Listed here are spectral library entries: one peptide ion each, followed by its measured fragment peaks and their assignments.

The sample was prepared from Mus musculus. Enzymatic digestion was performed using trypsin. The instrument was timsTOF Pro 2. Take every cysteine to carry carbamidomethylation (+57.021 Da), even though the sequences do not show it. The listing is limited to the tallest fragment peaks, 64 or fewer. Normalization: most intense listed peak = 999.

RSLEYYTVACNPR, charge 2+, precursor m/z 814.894
199.11, 85 / 210.03, 52 / 255.14, 89 y2-17 / 261.09, 54
268.01, 49 / 299.13, 53 / 312.17, 55 / 317.12, 50
326.14, 49 / 353.16, 48 / 355.16, 59 / 369.19, 54 y3-17
370.18, 120 / 412.10, 66 / 413.10, 47 / 427.20, 54
446.23, 55 / 486.26, 54 / 486.27, 49 b4 / 495.14, 84
513.14, 264 / 521.20, 48 / 526.30, 64 / 574.33, 47
600.28, 46 / 608.28, 62 / 610.28, 63 / 618.27, 118
649.33, 150 b5 / 655.29, 47 / 674.23, 55 / 765.35, 52
769.39, 81 / 770.23, 46 / 775.32, 48 / 793.37, 53
793.88, 78 / 797.88, 73 / 805.32, 95 / 805.88, 190 precursor-18(2+)
806.38, 999 precursor-17(2+) / 807.37, 132 / 812.40, 61 b6 / 812.47, 62
826.38, 74 / 841.41, 102 / 842.41, 172 / 842.50, 53
900.85, 45 / 980.45, 48 / 980.47, 57 y8 / 999.36, 50
1001.43, 65 / 1002.44, 235 / 1012.51, 113 b8 / 1083.53, 54 b9
1114.52, 78 / 1115.55, 53 / 1145.52, 108 / 1216.57, 110
1243.59, 77 b10 / 1313.62, 52 / 1357.62, 133 b11 / 1472.69, 77 y12
Assignment confidence: 0.99

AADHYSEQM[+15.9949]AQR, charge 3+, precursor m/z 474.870
251.10, 211 / 253.09, 999 / 286.14, 329 / 303.17, 291 y2
304.18, 519 / 318.16, 208 / 324.13, 672 int(ADH) / 334.12, 258
341.16, 244 / 362.50, 388 / 367.17, 708 a4 / 374.21, 561
374.22, 431 y3 / 377.14, 241 / 378.15, 279 / 384.19, 270
395.16, 230 b4 / 398.17, 204 / 402.69, 301 / 410.18, 220
420.17, 234 / 429.15, 249 / 430.22, 277 / 440.22, 296
457.25, 601 y4-64 / 485.18, 237 / 487.20, 549 / 490.19, 253
521.25, 445 y4 / 530.24, 535 a5 / 546.28, 220 / 550.27, 263
558.23, 736 b5 / 568.28, 386 / 568.29, 525 / 569.29, 256
574.75, 249 y9-17(2+) / 585.32, 355 / 603.23, 358 / 605.76, 220
609.27, 268 / 628.24, 239 / 631.77, 206 y10-18(2+) / 636.27, 206
644.79, 365 / 645.25, 346 b6 / 646.27, 204 / 728.29, 239
761.39, 230 / 766.34, 230 / 767.35, 263 / 774.30, 336 b7
783.36, 279 / 791.33, 253 / 812.33, 211 / 830.35, 241
840.32, 251 / 847.37, 317 y7-18 / 884.35, 379 b8-18 / 900.40, 211
902.36, 511 b8 / 905.30, 260 / 947.44, 237 / 964.46, 308
Assignment confidence: 0.99

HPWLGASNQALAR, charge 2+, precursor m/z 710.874
235.12, 123 b2 / 236.12, 21 / 236.27, 21 / 256.14, 24 int(PW-28)
274.13, 39 / 284.14, 23 int(PW) / 360.19, 28 / 397.17, 33
403.19, 139 b3-18 / 418.72, 35 / 421.20, 47 b3 / 430.27, 26 y4
473.24, 19 / 484.31, 22 / 525.28, 19 int(PWLGA) / 583.82, 21
585.21, 29 / 589.31, 18 / 592.29, 17 / 593.80, 46
593.82, 31 y11(2+) / 598.36, 21 / 616.33, 19 / 617.80, 44
641.96, 21 / 642.34, 303 y12(2+) / 642.86, 47 / 644.34, 30 b6-18
660.31, 20 / 672.38, 17 y6 / 674.37, 29 / 696.27, 21
701.87, 999 precursor-18(2+) / 702.84, 26 / 705.55, 34 / 795.28, 26
796.35, 17 / 797.36, 38 / 797.38, 21 / 822.43, 19
836.45, 29 / 852.34, 25 / 866.41, 20 / 877.42, 17
887.46, 147 y9 / 908.41, 18 / 949.53, 23 / 963.44, 71
984.54, 23 / 1000.55, 88 y10 / 1016.51, 27 / 1038.46, 19
1045.50, 24 b10-17 / 1113.50, 33 / 1143.62, 19 / 1165.57, 34
1186.64, 267 y11 / 1186.70, 27 / 1187.62, 178 / 1187.68, 37
1229.60, 21 b12-17 / 1246.61, 17 b12 / 1283.67, 34 y12 / 1284.69, 61
Assignment confidence: 0.99

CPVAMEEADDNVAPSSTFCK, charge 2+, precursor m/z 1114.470
308.14, 63 / 357.16, 193 b3 / 400.20, 58 a4 / 428.20, 275 b4
454.21, 160 y3 / 458.22, 70 / 487.22, 50 / 537.27, 57
555.26, 47 y4 / 559.24, 74 b5 / 560.23, 120 / 573.26, 52
626.71, 54 / 642.29, 89 y5 / 660.28, 69 / 688.28, 230 b6
773.29, 53 / 780.43, 55 / 826.37, 999 y7 / 828.37, 92
853.91, 51 / 859.42, 46 / 881.34, 50 / 888.36, 76 b8
890.36, 66 / 897.42, 488 y8 / 899.40, 63 / 900.41, 65
906.48, 74 / 933.47, 52 / 936.88, 61 / 946.44, 49
947.43, 84 / 955.94, 62 / 958.01, 50 / 977.91, 48
986.43, 55 / 996.49, 58 y9 / 1032.00, 134 / 1034.43, 68
1035.45, 95 / 1081.98, 55 / 1093.77, 53 / 1105.47, 126 precursor-18(2+)
1105.97, 318 precursor-17(2+) / 1107.10, 50 / 1107.46, 111 / 1108.54, 55
1108.86, 74 / 1116.09, 125 / 1118.41, 68 b10 / 1171.63, 62
1206.45, 70 / 1225.61, 58 / 1284.67, 171 / 1285.68, 202
1314.49, 50 b12-17 / 1332.54, 75 / 1402.56, 79 b13 / 1403.55, 144
1404.58, 77 / 1411.62, 59 y13 / 1412.63, 98 y13 iso1 / 1541.67, 124
Assignment confidence: 0.99